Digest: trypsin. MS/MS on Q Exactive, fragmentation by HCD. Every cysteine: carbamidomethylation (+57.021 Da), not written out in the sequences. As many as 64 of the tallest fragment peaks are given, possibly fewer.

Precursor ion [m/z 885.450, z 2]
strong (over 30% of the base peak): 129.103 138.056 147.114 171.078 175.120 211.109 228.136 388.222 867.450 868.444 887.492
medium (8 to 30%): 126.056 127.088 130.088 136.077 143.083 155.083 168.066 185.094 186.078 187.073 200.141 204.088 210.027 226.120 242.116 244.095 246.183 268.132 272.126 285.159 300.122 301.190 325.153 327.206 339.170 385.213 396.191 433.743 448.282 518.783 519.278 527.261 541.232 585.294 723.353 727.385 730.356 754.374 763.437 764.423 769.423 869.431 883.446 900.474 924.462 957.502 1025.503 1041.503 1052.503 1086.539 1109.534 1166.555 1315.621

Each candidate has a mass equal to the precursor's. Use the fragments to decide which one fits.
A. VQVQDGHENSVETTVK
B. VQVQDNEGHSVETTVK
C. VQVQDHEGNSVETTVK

B, that is, VQVQDNEGHSVETTVK. b and y ions matched in the spectrum: 6 for A, 9 for B and 6 for C.

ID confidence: 0.99
Peak identities:
147.114 → y1 +K
246.183 → y2 +V
448.282 → y4 +TT
763.437 → y7 +SVE
900.474 → y8 +H
957.502 → y9 +G
1086.539 → y10 +E
1315.621 → y12 +DN
228.136 → b2 +VQ
327.206 → b3 +V
129.103 → y1-H2O
130.088 → y1-NH3
883.446 → y8-NH3
211.109 → b2-NH3
200.141 → a2